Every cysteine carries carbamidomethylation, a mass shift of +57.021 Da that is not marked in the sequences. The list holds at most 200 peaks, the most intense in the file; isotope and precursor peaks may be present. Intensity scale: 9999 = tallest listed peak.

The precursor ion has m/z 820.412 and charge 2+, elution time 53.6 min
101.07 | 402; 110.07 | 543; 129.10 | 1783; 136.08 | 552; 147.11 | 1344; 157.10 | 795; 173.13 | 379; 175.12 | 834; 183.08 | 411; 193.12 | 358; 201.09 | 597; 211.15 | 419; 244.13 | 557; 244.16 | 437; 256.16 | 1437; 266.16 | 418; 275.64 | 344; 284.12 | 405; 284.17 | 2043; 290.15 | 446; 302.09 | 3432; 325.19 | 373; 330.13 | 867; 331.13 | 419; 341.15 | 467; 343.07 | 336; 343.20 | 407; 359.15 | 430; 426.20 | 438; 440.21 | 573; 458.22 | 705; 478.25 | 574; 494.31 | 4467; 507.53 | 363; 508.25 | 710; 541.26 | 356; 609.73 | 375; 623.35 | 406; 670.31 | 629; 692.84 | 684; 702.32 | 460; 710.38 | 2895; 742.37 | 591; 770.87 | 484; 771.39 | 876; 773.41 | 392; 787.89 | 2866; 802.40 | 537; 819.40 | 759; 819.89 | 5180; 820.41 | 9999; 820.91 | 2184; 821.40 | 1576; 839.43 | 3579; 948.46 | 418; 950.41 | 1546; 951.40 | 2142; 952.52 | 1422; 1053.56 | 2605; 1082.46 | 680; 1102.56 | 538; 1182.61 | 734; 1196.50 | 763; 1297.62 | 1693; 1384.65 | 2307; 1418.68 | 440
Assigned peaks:
mz,ion
147.11,y(1) +K
284.17,y(2) +H
494.31,y(4) +PL
623.35,y(5) +E
710.38,y(6) +S
839.43,y(7) +E
952.52,y(8) +L
1053.56,y(9) +T
1182.61,y(10) +E
1297.62,y(11) +D
1384.65,y(12) +S
692.84,y(12)²⁺
742.37,y(13)²⁺ +V
770.87,y(14)²⁺ +G
157.10,b(2) +VG
256.16,b(3) +V
343.20,b(4) +S
458.22,b(5) +D
266.16,y(2)-H2O
325.19,b(4)-H2O
440.21,b(5)-H2O
670.31,b(7)-H2O
129.10,a(2)
820.41,prec²⁺
211.15,internal PL
244.13,internal GVS
359.15,internal GVSD
110.07,Imm-H
820.91,prec²⁺ iso1
Peptide matches:
- VGVSDETLESEPLHK: 99%
Mods: none
Formula: C70H114N18O27
Monoisotopic mass: 1638.8101 Da
Cleavages seen: 13 of 14
Observed mass: 1638.809 Da

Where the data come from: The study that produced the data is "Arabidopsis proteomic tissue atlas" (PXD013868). The biological material was derived from Arabidopsis thaliana. Digestion was done with trypsin. Acquired on Q Exactive HF with HCD.